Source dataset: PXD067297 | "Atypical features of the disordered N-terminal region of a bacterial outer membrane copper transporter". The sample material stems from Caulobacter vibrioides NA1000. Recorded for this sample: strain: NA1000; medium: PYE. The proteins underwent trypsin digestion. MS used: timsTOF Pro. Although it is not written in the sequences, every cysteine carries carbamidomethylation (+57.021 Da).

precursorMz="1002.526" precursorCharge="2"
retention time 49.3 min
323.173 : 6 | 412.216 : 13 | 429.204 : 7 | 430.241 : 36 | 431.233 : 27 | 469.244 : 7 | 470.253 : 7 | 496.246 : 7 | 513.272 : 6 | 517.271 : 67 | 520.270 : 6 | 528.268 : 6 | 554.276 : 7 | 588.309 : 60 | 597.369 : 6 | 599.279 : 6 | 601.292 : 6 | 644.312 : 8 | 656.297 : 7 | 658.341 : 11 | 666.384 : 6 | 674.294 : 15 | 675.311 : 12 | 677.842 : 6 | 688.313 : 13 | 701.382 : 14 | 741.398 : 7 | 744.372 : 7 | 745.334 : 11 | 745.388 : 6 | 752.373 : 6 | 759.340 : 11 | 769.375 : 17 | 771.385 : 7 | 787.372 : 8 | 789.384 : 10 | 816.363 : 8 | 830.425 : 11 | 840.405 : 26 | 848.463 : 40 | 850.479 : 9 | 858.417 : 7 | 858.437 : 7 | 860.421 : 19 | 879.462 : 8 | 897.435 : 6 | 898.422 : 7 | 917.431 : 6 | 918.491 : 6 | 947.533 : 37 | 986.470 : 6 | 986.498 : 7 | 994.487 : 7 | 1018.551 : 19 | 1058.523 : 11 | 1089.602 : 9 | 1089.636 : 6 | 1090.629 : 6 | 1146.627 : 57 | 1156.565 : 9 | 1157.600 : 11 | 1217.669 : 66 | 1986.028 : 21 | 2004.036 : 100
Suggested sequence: VASTAEDIAGAAVFLASPASR, probability 99%
Elemental formula: C87H142N24O30
Intensity explained: 63%
Protein: D-xylose 1-dehydrogenase (CCNA_02738, A0A0H3C9W0)
Residues: 230-250
Precursor neutral mass: 2003.037 Da
Residues the ladder does not order: V1-D7, P18-R21
Fragment annotation: 412.22 = b(5)-H2O; 430.24 = y(4); 517.27 = y(5); 588.31 = y(6); 656.30 = b(7)-H2O; 674.29 = b(7); 701.38 = y(7); 769.38 = b(8)-H2O; 787.37 = b(8); 830.43 = a(9); 840.41 = b(9)-H2O; 848.46 = y(8); 858.42 = b(9); 897.44 = b(10)-H2O; 947.53 = y(9); 986.47 = b(11); 1018.55 = y(10); 1089.60 = y(11); 1146.63 = y(12); 1156.57 = b(13); 1217.67 = y(13); 2004.04 = prec